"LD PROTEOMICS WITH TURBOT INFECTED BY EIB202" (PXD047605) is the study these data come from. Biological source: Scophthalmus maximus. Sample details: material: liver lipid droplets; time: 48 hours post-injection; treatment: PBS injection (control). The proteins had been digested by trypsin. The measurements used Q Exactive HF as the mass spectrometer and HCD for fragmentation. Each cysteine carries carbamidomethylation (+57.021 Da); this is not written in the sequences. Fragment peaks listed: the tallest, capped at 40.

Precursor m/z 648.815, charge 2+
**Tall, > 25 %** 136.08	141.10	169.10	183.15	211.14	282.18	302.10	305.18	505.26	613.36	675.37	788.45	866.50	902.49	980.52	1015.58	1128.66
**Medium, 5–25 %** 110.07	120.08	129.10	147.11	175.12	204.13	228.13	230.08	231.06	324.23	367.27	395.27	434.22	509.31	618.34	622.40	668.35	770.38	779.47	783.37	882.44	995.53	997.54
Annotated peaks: 136.08 -> imm(Y), 175.12 -> y1, 230.08 -> b2, 770.38 -> y6, 980.52 -> y8
Peptide matches:
1. NDSPLSYMTLR (90%)
PTMs: none | Bond coverage: 4 of 10 | Order not fixed by the main ion series: N1-D2, P4-L5, S6-L10
Probable second peptide in the scan: APILNIGIAETGK [z=2] - 147.11 -> y1, 169.10 -> b2, 204.13 -> y2, 282.18 -> b3, 305.18 -> y3, 395.27 -> b4, 434.22 -> y4, 505.26 -> y5, 509.31 -> b5, 618.34 -> y6, 622.40 -> b6, 675.37 -> y7, 788.45 -> y8, 902.49 -> y9, 1015.58 -> y10, 1128.66 -> y11